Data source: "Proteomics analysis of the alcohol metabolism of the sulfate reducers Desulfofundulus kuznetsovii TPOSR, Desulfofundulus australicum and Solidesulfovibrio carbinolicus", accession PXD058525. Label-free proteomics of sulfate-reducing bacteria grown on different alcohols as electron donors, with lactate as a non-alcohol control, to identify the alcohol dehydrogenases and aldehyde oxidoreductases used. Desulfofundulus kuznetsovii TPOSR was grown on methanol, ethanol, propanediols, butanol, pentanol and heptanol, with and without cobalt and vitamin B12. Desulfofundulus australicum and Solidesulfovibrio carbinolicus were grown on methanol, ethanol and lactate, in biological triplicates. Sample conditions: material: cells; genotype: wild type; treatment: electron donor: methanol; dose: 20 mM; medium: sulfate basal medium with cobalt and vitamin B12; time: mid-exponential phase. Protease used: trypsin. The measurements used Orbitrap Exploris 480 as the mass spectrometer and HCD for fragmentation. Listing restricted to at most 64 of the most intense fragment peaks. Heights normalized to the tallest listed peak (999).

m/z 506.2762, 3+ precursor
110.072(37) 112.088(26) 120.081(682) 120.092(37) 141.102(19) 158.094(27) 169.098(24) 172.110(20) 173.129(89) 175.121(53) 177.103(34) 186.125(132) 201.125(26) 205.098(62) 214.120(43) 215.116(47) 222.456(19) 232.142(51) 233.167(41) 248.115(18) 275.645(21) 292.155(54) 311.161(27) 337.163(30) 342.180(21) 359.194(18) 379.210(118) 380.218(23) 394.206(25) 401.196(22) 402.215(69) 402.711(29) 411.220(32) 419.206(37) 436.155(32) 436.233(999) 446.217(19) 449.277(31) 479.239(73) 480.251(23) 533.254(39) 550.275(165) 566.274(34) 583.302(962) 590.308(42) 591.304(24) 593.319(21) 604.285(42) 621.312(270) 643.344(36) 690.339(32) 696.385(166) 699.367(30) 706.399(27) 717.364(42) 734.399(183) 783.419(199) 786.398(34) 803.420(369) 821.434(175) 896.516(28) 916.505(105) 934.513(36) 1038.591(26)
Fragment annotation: y1 at 175.12; y2 at 232.14; y3 at 379.21; y4 at 436.23; y5 at 583.30; y5^2+ at 292.16; y6 at 696.39; y7 at 783.42; y8 at 896.52; y10 at 1038.59; b2 at 214.12; b3 at 342.18; b4 at 479.24; b5 at 550.28; b5^2+ at 275.65; b6 at 621.31; b6^2+ at 311.16; b7 at 734.40; b8 at 821.43; b8^2+ at 411.22; b9 at 934.51; b12^2+ at 643.34; y1-NH3 at 158.09; y2-NH3 at 215.12; y4-NH3 at 419.21; y5-NH3 at 566.27; b5-NH3 at 533.25; b6-NH3 at 604.29; b7-NH3 at 717.36; b7-NH3^2+ at 359.19; b8-H2O at 803.42; b8-H2O^2+ at 402.22; b8-NH3^2+ at 402.71; b9-H2O at 916.51; a2 at 186.13; a6 at 593.32; a7 at 706.40; internal LS-CO at 173.13; internal FG-CO at 177.10; internal LS at 201.13; internal FG at 205.10; internal QHA at 337.16; imm H at 110.07; imm R-NH3 at 112.09; imm F at 120.08
Plausible peptides: {"NVQHAALSLFGFGR": "almost certain, 99%"}
Precursor error: +8.0 ppm | Matched intensity: 92% | Cleavages seen: 12 of 13 | Source protein: Thiosulfate reductase (C3Y92_16355, A0A4P6HN92) | Residues: 139-152 | Precursor neutral mass: 1515.807 Da | Order taken from the database: N1-V2